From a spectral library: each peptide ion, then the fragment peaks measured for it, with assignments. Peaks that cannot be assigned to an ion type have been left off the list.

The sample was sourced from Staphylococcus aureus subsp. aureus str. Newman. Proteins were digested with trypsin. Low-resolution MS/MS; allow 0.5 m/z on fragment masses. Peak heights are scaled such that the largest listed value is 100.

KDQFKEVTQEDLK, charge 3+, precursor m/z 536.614
242.16	2.1 y2-H2O
260.16	18.8 y2 or b4++
429.41	2.7 b7-H2O++
438.39	2.5 b7++
504.33	2.3 y4
519.31	3.5 b4
632.38	3.3 y5
647.38	3.7 b5
674.07	5.3 y11-H2O++
675.00	100.0 b11++
733.44	6.9 y6
740.57	26.6 y12++
832.50	2.7 y7
875.54	1.3 b7
Conf.: confident

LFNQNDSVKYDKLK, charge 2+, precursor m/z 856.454
370.41	8.8 y3-H2O
388.34	20.4 y3
503.32	14.2 b4 or y4
648.52	18.4 y5-H2O
666.47	38.0 y5
726.58	100.0 y12++
732.40	32.4 b6
783.62	96.9 b13++
794.61	32.0 y6
847.85	33.8 parent-H2O++
918.57	18.3 b8
980.65	59.8 y8
1095.78	27.6 y9
1191.84	16.3 y10-H2O or b10-H2O
1209.83	41.6 y10
1210.80	6.0 y10 isotope
1307.78	10.5 b11-NH3
1320.95	7.9 y11-NH3
1324.76	54.5 b11
1325.86	8.7 b11 isotope
1337.90	5.1 y11
1452.94	15.9 b12
1453.81	5.0 b12 isotope
Conf.: confident

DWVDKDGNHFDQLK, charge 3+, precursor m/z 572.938
274.07	13.7 a2
284.18	10.0 b2-H2O
302.12	11.8 b2
388.37	5.0 y3
394.47	8.4 y6++
401.21	3.7 b3
472.86	4.4 y12+++
479.95	27.1 y8++
503.35	3.7 y4
537.60	3.2 y9++
601.52	15.6 y10++
650.46	22.3 y5
651.44	6.9 y5 isotope
659.07	42.9 y11++
665.45	13.9 b11++
699.71	18.0 y12-H2O++
708.60	100.0 y12++
729.53	4.1 b12++
759.40	13.1 b6
760.44	5.8 b6 isotope
786.23	3.5 b13++
930.51	2.5 b8
958.65	2.5 y8
Conf.: confident

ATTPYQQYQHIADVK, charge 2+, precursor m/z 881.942
361.21	2.9 y3
432.36	4.4 y4
545.50	3.4 y5
644.41	1.9 b6-H2O
664.59	2.4 y6-H2O
682.37	10.5 y6
683.48	3.7 y6 isotope
696.90	3.9 y11++
745.64	100.0 y12++
787.22	15.9 y13-H2O++
796.19	29.8 y13++
810.52	5.6 y7
846.64	3.6 y14++
873.12	5.4 parent-H2O++
973.60	9.2 y8
974.71	3.5 y8 isotope
1081.63	2.6 b9
1083.77	1.4 y9-H2O
1084.71	2.0 y9-NH3
1101.74	8.6 y9
1102.67	4.9 y9 isotope
1212.77	3.5 y10-NH3
1218.77	2.6 b10
1229.79	5.5 y10
1230.86	3.8 y10 isotope
1331.91	6.6 b11
1332.92	5.5 b11 isotope
1402.83	3.5 b12
1403.81	3.5 b12 isotope
1490.01	6.8 y12
1490.93	3.4 y12 isotope
1499.83	2.7 b13-H2O
1517.88	14.3 b13
1518.78	9.7 b13 isotope
1616.93	4.7 b14
1618.00	1.8 b14 isotope
Conf.: confident

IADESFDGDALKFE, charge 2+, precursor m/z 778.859
295.14	45.2 y2
300.33	4.4 b3
423.23	47.4 y3
429.27	4.8 b4
516.37	5.9 b5
536.40	14.7 y4
607.39	20.3 y5
645.50	5.7 b6-H2O
686.78	10.3 y12++
705.40	28.7 y6-NH3 or b13++
722.51	9.8 y6 or y13++
760.48	20.5 b7-H2O
761.41	23.5 y7-H2O or b7-NH3
835.43	5.4 b8
894.51	34.0 y8
932.57	7.5 b9-H2O
950.46	23.9 b9
1003.43	9.8 b10-H2O
1021.46	21.3 b10
1022.41	4.9 b10 isotope
1041.66	32.7 y9
1110.54	6.0 y10-H2O
1116.68	29.8 b11-H2O
1117.62	5.0 b11-H2O isotope
1128.69	39.7 y10
1134.61	91.2 b11
1244.77	6.4 b12-H2O
1257.78	8.9 y11
1262.71	100.0 b12
1263.53	6.4 b12 isotope
1372.62	32.2 y12
1409.78	9.4 b13
1443.85	8.2 y13
Conf.: confident